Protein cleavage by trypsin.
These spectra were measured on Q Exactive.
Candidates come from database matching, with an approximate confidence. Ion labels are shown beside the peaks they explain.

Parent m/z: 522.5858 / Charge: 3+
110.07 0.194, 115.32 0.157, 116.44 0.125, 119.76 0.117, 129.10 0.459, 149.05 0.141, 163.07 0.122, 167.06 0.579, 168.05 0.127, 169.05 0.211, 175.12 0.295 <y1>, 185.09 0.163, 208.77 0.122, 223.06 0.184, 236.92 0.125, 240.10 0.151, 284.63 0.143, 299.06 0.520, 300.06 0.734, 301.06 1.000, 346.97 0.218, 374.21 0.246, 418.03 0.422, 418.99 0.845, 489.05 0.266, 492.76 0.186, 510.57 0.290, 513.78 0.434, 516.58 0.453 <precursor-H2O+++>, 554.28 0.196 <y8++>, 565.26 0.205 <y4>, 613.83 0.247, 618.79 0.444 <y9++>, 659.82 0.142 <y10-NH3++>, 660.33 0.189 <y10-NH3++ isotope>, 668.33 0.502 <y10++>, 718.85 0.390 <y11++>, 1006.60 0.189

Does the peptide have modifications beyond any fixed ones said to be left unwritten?
No modifications to list.

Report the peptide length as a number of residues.
12 residues in total.

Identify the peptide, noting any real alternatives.
ETVEREKEQMMR (0.99)

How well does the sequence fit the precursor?
Calculated m/z: 522.5852; error: +1.2 ppm.

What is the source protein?
Ezrin (EZR, P15311, Homo sapiens), residues 331 to 342.

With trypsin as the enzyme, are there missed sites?
It contains 2, located after R5 and K7.